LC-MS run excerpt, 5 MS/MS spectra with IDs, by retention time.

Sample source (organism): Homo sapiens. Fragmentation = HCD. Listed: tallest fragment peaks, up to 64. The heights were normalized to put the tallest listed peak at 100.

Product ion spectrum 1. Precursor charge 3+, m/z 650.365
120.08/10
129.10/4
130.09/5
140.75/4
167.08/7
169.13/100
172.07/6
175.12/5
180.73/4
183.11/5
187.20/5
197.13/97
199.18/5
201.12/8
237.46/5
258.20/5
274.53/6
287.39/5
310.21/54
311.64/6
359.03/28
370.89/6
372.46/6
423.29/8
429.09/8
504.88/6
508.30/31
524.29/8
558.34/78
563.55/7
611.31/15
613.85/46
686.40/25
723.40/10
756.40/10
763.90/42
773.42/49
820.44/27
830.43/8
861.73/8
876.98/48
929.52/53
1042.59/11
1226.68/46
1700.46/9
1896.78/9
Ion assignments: 169.13 is a2, 172.07 is internal GN, 183.11 is internal SL-H2O, 197.13 is b2, 201.12 is internal SL, 310.21 is b3, 423.29 is b4, 613.85 is y12²⁺, 723.40 is b7, 756.40 is y7-NH3, 763.90 is y15²⁺, 773.42 is y7, 820.44 is b8, 876.98 is y17²⁺, 929.52 is y9, 1042.59 is y10, 1226.68 is y12
Possible sequences:
1) PVLIGNEPSLGVSQ[Deamidated]PTRAL (prob. 90%)

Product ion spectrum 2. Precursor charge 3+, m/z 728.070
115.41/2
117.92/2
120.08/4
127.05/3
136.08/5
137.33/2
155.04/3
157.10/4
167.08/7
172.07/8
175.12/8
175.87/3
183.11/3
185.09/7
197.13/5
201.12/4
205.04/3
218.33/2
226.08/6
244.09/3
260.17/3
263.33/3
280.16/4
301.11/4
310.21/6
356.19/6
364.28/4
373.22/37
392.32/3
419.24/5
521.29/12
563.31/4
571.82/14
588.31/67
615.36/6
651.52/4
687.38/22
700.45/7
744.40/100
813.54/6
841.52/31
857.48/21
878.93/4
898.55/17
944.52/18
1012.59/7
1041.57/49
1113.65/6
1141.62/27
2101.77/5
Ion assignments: 136.08 is immonium Y, 157.10 is internal GV, 167.08 is internal PS-H2O, 172.07 is internal GN, 175.12 is y1, 183.11 is internal SL-H2O, 185.09 is internal PS, 197.13 is internal PV, 201.12 is internal SL, 226.08 is internal NE-H2O, 244.09 is internal NE, 301.11 is internal GNE, 310.21 is internal PVL, 356.19 is y3-NH3, 373.22 is y3, 419.24 is b3, 521.29 is y10²⁺, 588.31 is y5, 615.36 is b5, 687.38 is y6, 744.40 is y7, 813.54 is a7, 841.52 is b7, 857.48 is y8, 898.55 is b8, 944.52 is y9, 1012.59 is b9, 1041.57 is y10, 1141.62 is b10
Possible sequences:
1) YVRPVLIGNEPSLGVSQPTR (prob. 99%)

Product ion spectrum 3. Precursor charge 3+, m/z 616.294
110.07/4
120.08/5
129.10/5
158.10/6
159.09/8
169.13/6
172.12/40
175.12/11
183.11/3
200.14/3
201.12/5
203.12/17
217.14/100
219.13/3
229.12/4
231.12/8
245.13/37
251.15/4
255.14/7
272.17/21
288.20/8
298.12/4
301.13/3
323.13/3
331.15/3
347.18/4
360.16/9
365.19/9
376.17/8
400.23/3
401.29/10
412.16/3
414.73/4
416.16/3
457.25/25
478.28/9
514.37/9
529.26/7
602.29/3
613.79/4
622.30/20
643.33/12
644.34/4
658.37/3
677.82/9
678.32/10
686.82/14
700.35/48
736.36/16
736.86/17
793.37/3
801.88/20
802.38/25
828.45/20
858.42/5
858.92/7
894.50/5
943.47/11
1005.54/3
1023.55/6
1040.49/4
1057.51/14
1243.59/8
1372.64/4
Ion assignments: 159.09 is immonium W, 175.12 is y1, 201.12 is internal VE-CO, 203.12 is internal MV-CO, 217.14 is a2, 229.12 is internal VE, 231.12 is internal MV, 245.13 is b2, 255.14 is y2-NH3, 272.17 is y2, 301.13 is internal WN, 360.16 is internal MVE, 376.17 is b3, 400.23 is y3, 414.73 is y7²⁺, 416.16 is internal WND, 457.25 is y4, 529.26 is y9²⁺, 613.79 is y10-NH3²⁺, 622.30 is y10²⁺, 643.33 is y5, 677.82 is y11-H2O²⁺, 678.32 is y11-H2O²⁺ 13C, 686.82 is y11²⁺, 700.35 is y6, 736.36 is y12²⁺, 736.86 is y12²⁺ 13C, 793.37 is y13-NH3²⁺, 801.88 is y13²⁺, 802.38 is y13²⁺ 13C, 828.45 is y7, 858.42 is y14²⁺, 858.92 is y14²⁺ 13C, 943.47 is y8, 1040.49 is y9-NH3, 1057.51 is y9, 1243.59 is y10, 1372.64 is y11
Possible sequences:
1) MLMVEWNDKGWGQPR (prob. 99%)

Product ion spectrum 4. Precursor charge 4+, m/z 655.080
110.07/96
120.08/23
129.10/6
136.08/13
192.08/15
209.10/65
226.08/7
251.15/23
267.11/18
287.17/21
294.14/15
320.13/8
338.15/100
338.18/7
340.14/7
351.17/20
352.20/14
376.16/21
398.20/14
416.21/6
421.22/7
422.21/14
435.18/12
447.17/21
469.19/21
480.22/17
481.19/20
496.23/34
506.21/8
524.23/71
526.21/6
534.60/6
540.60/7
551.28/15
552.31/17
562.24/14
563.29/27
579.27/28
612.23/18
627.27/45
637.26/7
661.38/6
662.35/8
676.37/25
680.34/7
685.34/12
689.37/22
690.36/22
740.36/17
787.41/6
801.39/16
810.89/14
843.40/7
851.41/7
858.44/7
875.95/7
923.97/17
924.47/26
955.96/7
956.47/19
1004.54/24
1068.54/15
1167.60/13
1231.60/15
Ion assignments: 110.07 is immonium H, 120.08 is immonium F, 129.10 is y1-H2O, 136.08 is immonium Y, 226.08 is b2-NH3, 287.17 is y3-CH4SO, 294.14 is y2, 338.18 is b3-H2O, 351.17 is y3, 352.20 is internal TLH, 416.21 is y4-CH4SO, 480.22 is y4, 552.31 is b5-H2O, 563.29 is y5-CH4SO, 627.27 is y5, 676.37 is y6-CH4SO, 685.34 is b13-NH3²⁺, 689.37 is b6-H2O, 690.36 is b6-NH3, 740.36 is y6, 787.41 is b7-NH3, 851.41 is y7-NH3, 858.44 is b8-NH3, 923.97 is y17-CH4SO²⁺, 924.47 is y17-CH4SO²⁺ 13C, 955.96 is y17²⁺, 1004.54 is y9-CH4SO, 1068.54 is y9, 1167.60 is y10-CH4SO, 1231.60 is y10
Possible sequences:
1) QNLTLHPASSSLHYSLQLFEGM[Oxidation]K (prob. 90%)

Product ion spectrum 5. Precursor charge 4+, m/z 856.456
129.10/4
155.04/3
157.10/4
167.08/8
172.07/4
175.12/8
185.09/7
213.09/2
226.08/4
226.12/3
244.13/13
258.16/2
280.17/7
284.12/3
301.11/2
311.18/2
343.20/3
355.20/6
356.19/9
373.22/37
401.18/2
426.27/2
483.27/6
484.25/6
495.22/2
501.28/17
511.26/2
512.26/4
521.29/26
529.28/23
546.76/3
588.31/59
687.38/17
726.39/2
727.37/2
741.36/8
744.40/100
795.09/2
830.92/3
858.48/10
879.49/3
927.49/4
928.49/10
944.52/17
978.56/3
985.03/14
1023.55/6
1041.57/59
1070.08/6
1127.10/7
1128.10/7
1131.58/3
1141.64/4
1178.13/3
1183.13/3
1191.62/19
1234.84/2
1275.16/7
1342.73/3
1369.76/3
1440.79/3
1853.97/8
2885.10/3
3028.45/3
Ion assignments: 129.10 is internal GV-CO, 157.10 is internal GV, 167.08 is internal PS-H2O, 172.07 is internal GN, 175.12 is y1, 185.09 is internal PS, 213.09 is internal PD, 226.12 is b2-H2O, 244.13 is b2, 284.12 is internal PDA, 301.11 is internal GNE, 355.20 is internal PSLG, 356.19 is y3-NH3, 373.22 is y3, 401.18 is internal DWV, 483.27 is y4-H2O, 484.25 is y4-NH3, 501.28 is y4, 511.26 is b4-H2O, 521.29 is y10²⁺, 529.28 is b4, 588.31 is y5, 687.38 is y6, 726.39 is y7-H2O, 727.37 is y7-NH3, 741.36 is b6, 744.40 is y7, 927.49 is y9-NH3, 928.49 is b17²⁺, 944.52 is y9, 985.03 is b18²⁺, 1023.55 is y10-H2O, 1041.57 is y10, 1070.08 is b20²⁺, 1127.10 is b21²⁺, 1191.62 is b22²⁺, 1275.16 is b24-NH3²⁺
Possible sequences:
1) KDWVPDAAGTSLYVRPVLIGNEPSLGVSQPTR (prob. 90%)